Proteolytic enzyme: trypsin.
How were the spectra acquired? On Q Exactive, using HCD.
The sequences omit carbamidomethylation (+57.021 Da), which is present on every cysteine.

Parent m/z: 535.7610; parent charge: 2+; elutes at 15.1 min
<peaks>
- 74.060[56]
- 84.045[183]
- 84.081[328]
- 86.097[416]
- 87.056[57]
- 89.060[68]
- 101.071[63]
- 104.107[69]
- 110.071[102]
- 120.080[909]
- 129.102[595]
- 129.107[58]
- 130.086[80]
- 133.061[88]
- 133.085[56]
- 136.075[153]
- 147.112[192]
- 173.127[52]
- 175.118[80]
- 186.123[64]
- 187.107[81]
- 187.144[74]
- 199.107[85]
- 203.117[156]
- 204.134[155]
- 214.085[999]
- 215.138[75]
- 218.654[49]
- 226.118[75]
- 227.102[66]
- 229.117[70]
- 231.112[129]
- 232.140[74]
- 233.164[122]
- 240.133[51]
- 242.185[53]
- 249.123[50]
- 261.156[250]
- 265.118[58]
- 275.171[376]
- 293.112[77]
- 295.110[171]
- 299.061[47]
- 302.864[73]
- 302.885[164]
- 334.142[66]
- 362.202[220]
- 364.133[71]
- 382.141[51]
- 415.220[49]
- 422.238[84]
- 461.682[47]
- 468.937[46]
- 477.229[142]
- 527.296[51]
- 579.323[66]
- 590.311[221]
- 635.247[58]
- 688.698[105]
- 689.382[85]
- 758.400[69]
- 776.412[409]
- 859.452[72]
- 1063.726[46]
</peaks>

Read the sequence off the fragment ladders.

From precursor m/z 535.7610 and charge 2+, the neutral mass comes to 1069.507 Da.

In the y series, reading runs from the C-terminus and begins at water plus a proton (19.018):
y1 147.112: +128.094 = K
y2 261.156: +114.044 = N
y3 362.202: +101.046 = T
y4 477.229: +115.027 = D
y5 590.311: +113.082 = L/I
y6 689.382: +99.071 = V
y7 776.412: +87.030 = S
Step from the last y ion to MH+: 294.10 = tentatively F + M(+15.99), or M + Y, order unknown

b series | from N-terminus | start H+ (1.007):
b2 295.110: +294.103 = tentatively F + M(+15.99), or M + Y, order unknown
b3 382.141: +87.031 = S

Reading, N- to C-terminus: [gap 294.103]SVLDTNK (unresolved stretches are given as masses). Read L as L or I.

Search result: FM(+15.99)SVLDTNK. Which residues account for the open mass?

294.103: FM(+15.99), 294.104 by calculation
The peptide's calculated mass is 1069.511 Da.

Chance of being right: 99%
Assignments:
mz,ion
74.060,Imm-T
84.081,Imm-K-NH3
86.097,Imm-L/I
87.056,Imm-N
120.080,Imm-F
129.102,y_1-H2O
130.086,y_1-NH3
147.112,y_1
231.112,b_2-CH4SO
261.156,y_2
295.110,b_2
334.142,internal-M(+15.99)SV
362.202,y_3
364.133,b_3-H2O
382.141,b_3
415.220,internal-SVLD
477.229,y_4
590.311,y_5
689.382,y_6
758.400,y_7-H2O
776.412,y_7
859.452,y_8-CH4SO